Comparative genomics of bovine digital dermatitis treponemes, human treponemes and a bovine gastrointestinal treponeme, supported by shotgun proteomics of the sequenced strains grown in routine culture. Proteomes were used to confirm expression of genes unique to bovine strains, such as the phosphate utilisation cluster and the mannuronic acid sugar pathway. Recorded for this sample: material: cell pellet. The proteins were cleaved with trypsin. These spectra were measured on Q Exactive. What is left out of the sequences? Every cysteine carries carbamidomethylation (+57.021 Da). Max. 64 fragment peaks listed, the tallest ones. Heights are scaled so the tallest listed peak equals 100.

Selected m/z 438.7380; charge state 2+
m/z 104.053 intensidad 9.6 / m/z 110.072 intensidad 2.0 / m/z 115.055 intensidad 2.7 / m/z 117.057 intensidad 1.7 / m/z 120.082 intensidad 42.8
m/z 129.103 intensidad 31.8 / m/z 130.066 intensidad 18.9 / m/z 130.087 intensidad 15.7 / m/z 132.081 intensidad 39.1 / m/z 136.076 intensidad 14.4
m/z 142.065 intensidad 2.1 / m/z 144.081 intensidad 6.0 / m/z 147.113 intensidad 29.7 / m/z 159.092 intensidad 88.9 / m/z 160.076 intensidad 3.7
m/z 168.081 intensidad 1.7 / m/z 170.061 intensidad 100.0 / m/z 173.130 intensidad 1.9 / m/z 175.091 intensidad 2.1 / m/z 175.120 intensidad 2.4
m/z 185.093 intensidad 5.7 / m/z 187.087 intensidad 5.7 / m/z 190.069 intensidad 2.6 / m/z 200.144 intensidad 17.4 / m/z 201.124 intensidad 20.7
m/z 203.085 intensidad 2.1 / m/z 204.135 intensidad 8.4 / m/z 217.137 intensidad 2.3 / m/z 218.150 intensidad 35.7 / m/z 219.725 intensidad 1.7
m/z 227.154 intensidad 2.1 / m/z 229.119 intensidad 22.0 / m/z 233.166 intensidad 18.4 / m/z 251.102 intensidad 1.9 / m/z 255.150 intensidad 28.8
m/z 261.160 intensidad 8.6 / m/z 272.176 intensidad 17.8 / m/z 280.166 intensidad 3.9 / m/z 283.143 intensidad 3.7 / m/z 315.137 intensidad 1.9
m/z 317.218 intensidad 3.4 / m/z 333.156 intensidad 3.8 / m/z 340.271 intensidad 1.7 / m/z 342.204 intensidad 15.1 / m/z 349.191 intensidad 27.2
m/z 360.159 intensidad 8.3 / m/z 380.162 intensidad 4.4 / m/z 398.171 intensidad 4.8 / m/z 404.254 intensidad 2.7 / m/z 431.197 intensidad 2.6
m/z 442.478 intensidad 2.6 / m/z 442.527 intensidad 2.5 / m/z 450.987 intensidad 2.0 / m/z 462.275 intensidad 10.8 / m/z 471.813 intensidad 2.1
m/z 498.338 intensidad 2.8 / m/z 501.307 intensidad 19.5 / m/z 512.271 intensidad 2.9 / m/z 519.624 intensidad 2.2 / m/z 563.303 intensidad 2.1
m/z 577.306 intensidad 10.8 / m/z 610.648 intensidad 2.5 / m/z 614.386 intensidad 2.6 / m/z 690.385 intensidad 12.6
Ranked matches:
* WLDIMAK | 99%
PTMs: none; Mass error: +4.5 ppm; Bond coverage: 6 of 6; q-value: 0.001; From protein: Methyltransferase domain-containing protein (FUT82_05555, A0A0B7GXA0); Position in protein: 19-25
Peaks accounted for: imm(M) = 104.05 | y1-H2O = 129.10 | y1-NH3 = 130.09 | y1 = 147.11 | imm(W) = 159.09 | y2-NH3 = 201.12 | y2 = 218.15 | a2 = 272.18 | int. LDI = 342.20 | y3 = 349.19 | int. DIM = 360.16 | int. DIMA = 431.20 | y4 = 462.28 | y5 = 577.31 | y6 = 690.39
Probable second peptide in the scan: IFLPSLGK (2+, m/z 437.78): y2 = 204.14 | b2 = 261.16 | y3 = 317.22 | y4 = 404.25 | y5 = 501.31 | y6 = 614.39